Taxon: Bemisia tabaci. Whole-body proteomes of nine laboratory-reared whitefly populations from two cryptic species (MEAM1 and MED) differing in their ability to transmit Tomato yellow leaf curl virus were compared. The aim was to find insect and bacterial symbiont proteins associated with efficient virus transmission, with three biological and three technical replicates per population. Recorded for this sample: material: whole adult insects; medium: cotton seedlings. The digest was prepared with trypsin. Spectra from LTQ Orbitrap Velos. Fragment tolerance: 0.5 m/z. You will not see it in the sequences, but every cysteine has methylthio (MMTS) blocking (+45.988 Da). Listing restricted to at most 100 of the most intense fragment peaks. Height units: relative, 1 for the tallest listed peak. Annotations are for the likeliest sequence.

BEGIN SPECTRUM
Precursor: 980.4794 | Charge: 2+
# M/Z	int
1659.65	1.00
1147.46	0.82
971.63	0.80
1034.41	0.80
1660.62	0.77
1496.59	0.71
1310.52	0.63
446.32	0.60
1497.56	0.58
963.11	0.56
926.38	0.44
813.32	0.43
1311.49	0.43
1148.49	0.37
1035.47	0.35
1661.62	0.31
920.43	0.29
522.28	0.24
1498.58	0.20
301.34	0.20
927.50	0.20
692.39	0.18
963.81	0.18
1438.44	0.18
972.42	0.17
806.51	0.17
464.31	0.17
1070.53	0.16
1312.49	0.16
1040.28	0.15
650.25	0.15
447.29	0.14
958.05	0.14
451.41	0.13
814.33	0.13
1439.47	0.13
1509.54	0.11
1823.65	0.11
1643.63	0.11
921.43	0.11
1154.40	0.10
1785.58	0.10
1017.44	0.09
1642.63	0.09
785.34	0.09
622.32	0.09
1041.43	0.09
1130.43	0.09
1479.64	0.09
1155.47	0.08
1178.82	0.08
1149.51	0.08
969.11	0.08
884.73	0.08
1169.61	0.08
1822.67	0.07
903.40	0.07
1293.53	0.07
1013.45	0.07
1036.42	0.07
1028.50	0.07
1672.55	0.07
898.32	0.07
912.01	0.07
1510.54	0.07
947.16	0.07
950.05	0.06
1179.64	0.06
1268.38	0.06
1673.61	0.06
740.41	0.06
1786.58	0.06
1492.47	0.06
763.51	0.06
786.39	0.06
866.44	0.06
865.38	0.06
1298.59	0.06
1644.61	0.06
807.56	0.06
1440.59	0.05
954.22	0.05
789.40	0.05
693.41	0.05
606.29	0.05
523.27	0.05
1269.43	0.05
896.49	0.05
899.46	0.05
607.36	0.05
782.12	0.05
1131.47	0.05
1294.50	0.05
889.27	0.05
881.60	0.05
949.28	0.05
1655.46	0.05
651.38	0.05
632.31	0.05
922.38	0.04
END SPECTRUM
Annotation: y3+ +YLR at 451.41 | y4+ +A at 522.28 | y6+ +GI at 692.39 | y7+ +N at 806.51 | y8+ +N at 920.43 | y9+ +N at 1034.41 | y10+ +L at 1147.46 | y11+ +Y at 1310.52 | y12+ +W at 1496.59 | y13+ +Y at 1659.65 | y14+ +Y at 1822.67 | y14++ at 912.01 | b3+ +HYY at 464.31 | b4+ +W at 650.25 | b5+ +Y at 813.32 | b6+ +L at 926.38 | b7+ +N at 1040.28 | b8+ +N at 1154.40 | b9+ +N at 1268.38 | b11+ +GI at 1438.44 | b12+ +A at 1509.54 | b13+ +Y at 1672.55 | b14+ +L at 1785.58 | y7-NH3+ at 789.40 | y8-NH3+ at 903.40 | y9-NH3+ at 1017.44 | y10-NH3+ at 1130.43 | y11-NH3+ at 1293.53 | y12-NH3+ at 1479.64 | y13-NH3+ at 1642.63 | b4-H2O+ at 632.31 | b12-NH3+ at 1492.47 | a4+ at 622.32 | a5+ at 785.34 | a6+ at 898.32 | parent-H2O++ at 971.63 | y4+ 13C at 523.27 | b4+ 13C at 651.38 | y6+ 13C at 693.41 | y7+ 13C at 807.56 | b5+ 13C at 814.33 | y8+ 13C at 921.43 | b6+ 13C at 927.50 | y9+ 13C at 1035.47 | b7+ 13C at 1041.43 | y10-NH3+ 13C at 1131.47 | y10+ 13C at 1148.49 | b8+ 13C at 1155.47 | b9+ 13C at 1269.43 | y11-NH3+ 13C at 1294.50 | y11+ 13C at 1311.49 | b11+ 13C at 1439.47 | y12+ 13C at 1497.56 | b12+ 13C at 1510.54 | y13-NH3+ 13C at 1643.63 | y13+ 13C at 1660.62 | b13+ 13C at 1673.61 | b14+ 13C at 1786.58
Ranking:
- HYYWYLNNNGIAYLR (confidence 99%)
Formula: C94H126N24O23 | Calculated mass: 1958.9428 Da | Precursor error: +0.8 ppm | Explained intensity: 73% | Bond coverage: 13 of 14 | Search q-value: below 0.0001 | Order not shown by the fragments: G10-I11